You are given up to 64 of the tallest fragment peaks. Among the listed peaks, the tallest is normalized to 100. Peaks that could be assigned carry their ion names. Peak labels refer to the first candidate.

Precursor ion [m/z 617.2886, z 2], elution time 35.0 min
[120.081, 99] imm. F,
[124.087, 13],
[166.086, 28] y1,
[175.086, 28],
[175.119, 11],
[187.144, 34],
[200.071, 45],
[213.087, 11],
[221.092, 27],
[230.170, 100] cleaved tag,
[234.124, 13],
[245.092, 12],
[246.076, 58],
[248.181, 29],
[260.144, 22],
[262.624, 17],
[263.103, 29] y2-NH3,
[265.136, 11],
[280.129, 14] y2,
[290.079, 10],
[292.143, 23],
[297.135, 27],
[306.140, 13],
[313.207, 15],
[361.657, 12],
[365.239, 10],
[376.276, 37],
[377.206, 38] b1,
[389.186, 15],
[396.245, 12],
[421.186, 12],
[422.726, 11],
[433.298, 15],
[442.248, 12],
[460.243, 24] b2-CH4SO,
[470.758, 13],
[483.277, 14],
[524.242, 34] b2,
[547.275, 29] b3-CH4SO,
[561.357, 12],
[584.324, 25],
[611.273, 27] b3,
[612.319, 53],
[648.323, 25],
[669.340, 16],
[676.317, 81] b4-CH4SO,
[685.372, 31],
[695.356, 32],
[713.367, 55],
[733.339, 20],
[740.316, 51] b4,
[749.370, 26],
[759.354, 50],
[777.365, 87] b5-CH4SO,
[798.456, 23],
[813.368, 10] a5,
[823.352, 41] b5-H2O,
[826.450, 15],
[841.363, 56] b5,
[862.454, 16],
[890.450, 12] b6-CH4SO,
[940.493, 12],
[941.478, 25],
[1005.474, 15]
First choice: [+229.1629]-M[+15.9949]M[+15.9949]SETLNF
Est. probability: 0.99
Other contenders: none close
Chemical formula: C49[13C]4H85N10[15N]O18S2
Calculated mass: 1232.5620 Da
Mass error: +0.5 ppm
Explained intensity: 42%
Cleavages seen: 7 of 7
Protein: Carboxypeptidase E (Cpe, P15087)
Taxon: Rattus norvegicus

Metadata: The sample was sourced from Rattus norvegicus. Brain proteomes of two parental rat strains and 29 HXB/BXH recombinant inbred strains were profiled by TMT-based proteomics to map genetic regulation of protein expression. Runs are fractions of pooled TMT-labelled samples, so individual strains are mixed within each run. Sample conditions: material: whole brain. The sample was digested using trypsin. The instrument in this experiment was Orbitrap Fusion; ions were fragmented by HCD.